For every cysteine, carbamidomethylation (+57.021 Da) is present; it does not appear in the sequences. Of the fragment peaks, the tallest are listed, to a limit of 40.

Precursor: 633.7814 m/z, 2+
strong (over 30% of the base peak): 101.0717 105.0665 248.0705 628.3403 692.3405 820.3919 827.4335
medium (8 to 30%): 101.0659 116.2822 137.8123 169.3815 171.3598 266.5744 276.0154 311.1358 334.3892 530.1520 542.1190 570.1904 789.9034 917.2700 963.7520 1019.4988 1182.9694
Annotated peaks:
101.0717,Q immonium
248.0705,b(2)
628.3403,y(6)-CH4SO
692.3405,y(6)
820.3919,y(7)
827.4335,y(8)-CH4SO
1019.4988,y(9)
Ranked matches:
  SCQAQPTTM[Oxidation]AR (confidence 30%)
  SCQAQP[Oxidation]TTMAR (confidence 10%)
The peaks do not settle the modification site.

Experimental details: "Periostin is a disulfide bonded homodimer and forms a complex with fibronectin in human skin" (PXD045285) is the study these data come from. The analysed material came from Homo sapiens. Recorded for this sample: material: pulmonary fibroblasts; fraction: gel band 1; extract: silver-stained gel band, in-gel tryptic digest. The protease used was trypsin. Mass spectrometer Orbitrap Eclipse, fragmentation HCD.